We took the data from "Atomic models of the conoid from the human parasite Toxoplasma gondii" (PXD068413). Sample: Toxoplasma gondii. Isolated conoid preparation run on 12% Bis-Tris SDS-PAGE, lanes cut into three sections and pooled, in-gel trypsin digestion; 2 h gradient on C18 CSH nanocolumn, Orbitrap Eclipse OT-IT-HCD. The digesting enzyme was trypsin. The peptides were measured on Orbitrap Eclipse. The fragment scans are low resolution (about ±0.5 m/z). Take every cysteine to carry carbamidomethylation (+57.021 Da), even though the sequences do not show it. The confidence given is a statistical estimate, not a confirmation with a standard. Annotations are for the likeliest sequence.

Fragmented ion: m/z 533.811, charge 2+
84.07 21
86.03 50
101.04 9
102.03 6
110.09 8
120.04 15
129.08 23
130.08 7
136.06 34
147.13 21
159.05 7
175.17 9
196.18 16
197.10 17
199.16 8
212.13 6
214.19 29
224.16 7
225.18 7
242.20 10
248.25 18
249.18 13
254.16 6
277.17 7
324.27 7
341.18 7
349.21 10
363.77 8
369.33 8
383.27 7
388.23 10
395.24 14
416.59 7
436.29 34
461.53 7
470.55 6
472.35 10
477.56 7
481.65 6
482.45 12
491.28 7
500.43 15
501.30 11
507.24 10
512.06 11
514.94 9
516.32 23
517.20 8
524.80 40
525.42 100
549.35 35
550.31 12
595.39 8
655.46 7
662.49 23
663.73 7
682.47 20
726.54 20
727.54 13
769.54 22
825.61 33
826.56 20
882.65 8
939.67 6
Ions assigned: y1 147.13, y2 248.25, y3 349.21, y4 436.29, y5 549.35, y6 662.49, y7 825.61, b2 242.20, y1-H2O 129.08, b2-H2O 224.16, b3-NH3 388.23, b4-H2O 500.43, a1 101.04, a2 214.19, p-H2O++ 524.80, imm L/I 86.03, imm Y 136.06, y5 isotope 550.31, y7 isotope 826.56
Best candidate: QIYLISTTK
Confidence: near certain
Modifications: none | Formula: C49H83N11O15 | Calculated monoisotopic mass: 1065.6070 Da | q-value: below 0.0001 | Protein match: Ribosomal protein S8 (TGRH88_086350, A0A7J6KIP9) | Protein's organism: Toxoplasma gondii | Order not shown by the fragments: Q1-I2